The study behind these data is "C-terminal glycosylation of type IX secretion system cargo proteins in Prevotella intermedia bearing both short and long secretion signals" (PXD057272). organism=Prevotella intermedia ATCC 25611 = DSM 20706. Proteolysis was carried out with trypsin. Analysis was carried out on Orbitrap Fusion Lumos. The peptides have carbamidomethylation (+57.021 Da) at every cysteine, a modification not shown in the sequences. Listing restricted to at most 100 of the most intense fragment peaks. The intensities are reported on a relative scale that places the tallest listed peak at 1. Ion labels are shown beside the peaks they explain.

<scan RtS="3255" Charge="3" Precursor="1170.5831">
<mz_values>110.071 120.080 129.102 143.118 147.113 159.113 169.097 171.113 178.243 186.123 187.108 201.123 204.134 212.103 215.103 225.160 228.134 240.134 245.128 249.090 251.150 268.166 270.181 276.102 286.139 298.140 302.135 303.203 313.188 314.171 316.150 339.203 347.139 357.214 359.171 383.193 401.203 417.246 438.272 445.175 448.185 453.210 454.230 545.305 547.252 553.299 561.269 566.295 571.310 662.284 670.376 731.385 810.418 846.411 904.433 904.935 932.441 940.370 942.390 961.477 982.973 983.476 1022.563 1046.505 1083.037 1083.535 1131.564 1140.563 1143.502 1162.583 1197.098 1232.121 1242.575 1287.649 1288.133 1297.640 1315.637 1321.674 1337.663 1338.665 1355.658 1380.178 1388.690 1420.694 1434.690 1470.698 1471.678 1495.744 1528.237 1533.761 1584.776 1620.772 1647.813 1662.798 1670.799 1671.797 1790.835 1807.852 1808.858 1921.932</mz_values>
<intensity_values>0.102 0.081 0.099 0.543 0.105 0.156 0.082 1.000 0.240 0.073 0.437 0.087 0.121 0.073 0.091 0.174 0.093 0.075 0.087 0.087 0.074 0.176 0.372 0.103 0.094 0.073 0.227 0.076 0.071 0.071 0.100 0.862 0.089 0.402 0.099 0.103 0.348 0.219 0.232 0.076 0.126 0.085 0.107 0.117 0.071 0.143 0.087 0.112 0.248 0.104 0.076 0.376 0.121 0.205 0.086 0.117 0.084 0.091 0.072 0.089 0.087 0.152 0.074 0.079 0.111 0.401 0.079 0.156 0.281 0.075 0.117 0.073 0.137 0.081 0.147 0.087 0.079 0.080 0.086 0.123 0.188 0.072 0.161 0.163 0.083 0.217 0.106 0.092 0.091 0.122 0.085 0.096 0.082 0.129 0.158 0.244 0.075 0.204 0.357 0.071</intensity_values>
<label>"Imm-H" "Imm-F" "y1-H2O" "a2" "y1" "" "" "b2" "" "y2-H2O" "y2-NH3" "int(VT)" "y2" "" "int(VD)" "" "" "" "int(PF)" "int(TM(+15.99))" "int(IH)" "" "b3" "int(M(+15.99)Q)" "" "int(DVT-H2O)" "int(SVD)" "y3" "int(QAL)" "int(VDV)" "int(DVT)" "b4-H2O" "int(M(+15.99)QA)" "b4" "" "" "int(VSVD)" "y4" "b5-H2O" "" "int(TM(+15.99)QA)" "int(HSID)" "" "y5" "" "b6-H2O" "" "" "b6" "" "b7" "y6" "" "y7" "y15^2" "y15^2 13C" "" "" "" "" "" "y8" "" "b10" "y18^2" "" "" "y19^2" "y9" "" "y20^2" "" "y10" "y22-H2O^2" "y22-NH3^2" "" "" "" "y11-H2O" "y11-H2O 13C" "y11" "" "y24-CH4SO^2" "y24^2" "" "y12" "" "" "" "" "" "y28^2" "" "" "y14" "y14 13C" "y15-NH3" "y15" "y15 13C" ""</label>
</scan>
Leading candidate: AVVSVDVTM(+15.99)QALN(+0.98)PFIHSIDIVCHDWQNVGK 35%; else AVVSVDVTM(+15.99)QALNPFIHSIDIVCHDWQNVGK as its M+1 isotope 15%
Precursor neutral mass: 3508.727 Da